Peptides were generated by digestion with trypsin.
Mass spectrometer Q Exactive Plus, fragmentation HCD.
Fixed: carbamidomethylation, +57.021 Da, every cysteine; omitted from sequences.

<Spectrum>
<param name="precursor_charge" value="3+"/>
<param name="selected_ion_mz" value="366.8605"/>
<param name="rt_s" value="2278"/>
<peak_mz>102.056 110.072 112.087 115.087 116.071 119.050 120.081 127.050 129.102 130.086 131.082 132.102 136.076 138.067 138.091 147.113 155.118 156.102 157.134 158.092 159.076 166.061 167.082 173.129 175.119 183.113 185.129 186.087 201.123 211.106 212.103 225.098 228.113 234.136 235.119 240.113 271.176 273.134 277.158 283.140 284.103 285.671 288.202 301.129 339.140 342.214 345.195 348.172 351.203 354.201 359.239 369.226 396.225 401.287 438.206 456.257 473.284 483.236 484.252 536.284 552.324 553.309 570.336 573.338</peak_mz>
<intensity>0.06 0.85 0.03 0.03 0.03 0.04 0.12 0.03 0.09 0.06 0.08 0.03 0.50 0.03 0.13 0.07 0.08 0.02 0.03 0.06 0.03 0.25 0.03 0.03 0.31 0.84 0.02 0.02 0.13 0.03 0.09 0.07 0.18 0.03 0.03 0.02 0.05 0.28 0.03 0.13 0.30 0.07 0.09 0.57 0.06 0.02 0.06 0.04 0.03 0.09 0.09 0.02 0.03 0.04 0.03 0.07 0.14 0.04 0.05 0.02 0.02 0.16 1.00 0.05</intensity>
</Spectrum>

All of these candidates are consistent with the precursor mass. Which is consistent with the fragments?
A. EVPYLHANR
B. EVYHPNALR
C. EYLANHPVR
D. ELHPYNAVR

Candidate B, EVYHPNALR. Matching b and y ions: 1 for A, 7 for B, 1 for C and 1 for D.

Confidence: 0.99
Matched peaks: y5 = 570.336 | imm H = 110.072 | int. YH = 301.129 | imm Y = 136.076 | y1 = 175.119 | int. YH-CO = 273.134 | y5-NH3 = 553.309 | y4 = 473.284 | a2 = 201.123 | int. PNA = 283.140 | y2 = 288.202 | y3 = 359.239 | int. PN = 212.103 | y6^2+ = 354.201 | y5^2+ = 285.671 | y4-NH3 = 456.257 | y1-NH3 = 158.092 | a1 = 102.056 | y2-NH3 = 271.176 | int. HP = 235.119 | b2-H2O = 211.106 | imm R-NH3 = 112.087 | int. PNAL = 396.225 | y5-NH3^2+ = 277.158 | int. AL-CO = 157.134 | int. AL = 185.129 | y3-NH3 = 342.214 | int. NA = 186.087